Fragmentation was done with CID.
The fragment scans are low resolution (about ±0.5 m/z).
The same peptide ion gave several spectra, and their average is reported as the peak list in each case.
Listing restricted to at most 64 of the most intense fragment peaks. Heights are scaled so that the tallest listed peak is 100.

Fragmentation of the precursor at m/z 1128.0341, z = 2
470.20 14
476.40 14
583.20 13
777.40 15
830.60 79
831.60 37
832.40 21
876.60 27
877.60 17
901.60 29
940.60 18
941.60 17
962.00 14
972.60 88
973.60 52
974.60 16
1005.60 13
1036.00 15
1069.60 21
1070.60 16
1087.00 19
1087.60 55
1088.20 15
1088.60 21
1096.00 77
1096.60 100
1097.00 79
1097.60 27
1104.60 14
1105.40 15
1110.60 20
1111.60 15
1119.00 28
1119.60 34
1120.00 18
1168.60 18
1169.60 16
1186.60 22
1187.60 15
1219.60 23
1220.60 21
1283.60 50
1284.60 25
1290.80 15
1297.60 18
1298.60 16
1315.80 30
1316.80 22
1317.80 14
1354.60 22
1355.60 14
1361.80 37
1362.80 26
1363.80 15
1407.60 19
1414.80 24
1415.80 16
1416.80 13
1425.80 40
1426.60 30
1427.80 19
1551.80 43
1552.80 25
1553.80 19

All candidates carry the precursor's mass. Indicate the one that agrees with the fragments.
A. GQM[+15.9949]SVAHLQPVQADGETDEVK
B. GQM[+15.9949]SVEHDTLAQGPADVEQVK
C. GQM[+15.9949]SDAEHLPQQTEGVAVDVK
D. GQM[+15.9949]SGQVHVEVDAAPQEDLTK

GQM[+15.9949]SGQVHVEVDAAPQEDLTK, listed as D. The b and y ions that match come to 8 for A, 6 for B, 2 for C and 16 for D.

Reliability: high
Assignments: 476.40 -> y4; 830.60 -> y7; 901.60 -> y8; 972.60 -> y9; 1087.60 -> y10; 1186.60 -> y11; 1315.80 -> y12; 1414.80 -> y13; 1551.80 -> y14; 962.00 -> y18++; 940.60 -> b9; 1069.60 -> b10; 1168.60 -> b11; 1283.60 -> b12; 1354.60 -> b13; 1425.80 -> b14; 1407.60 -> b14-H2O; 1119.00 -> p-H2O++; 831.60 -> y7 M+1; 973.60 -> y9 M+1; 1070.60 -> b10 M+1; 1169.60 -> b11 M+1; 1187.60 -> y11 M+1; 1284.60 -> b12 M+1; 1316.80 -> y12 M+1; 1355.60 -> b13 M+1; 1415.80 -> y13 M+1; 1552.80 -> y14 M+1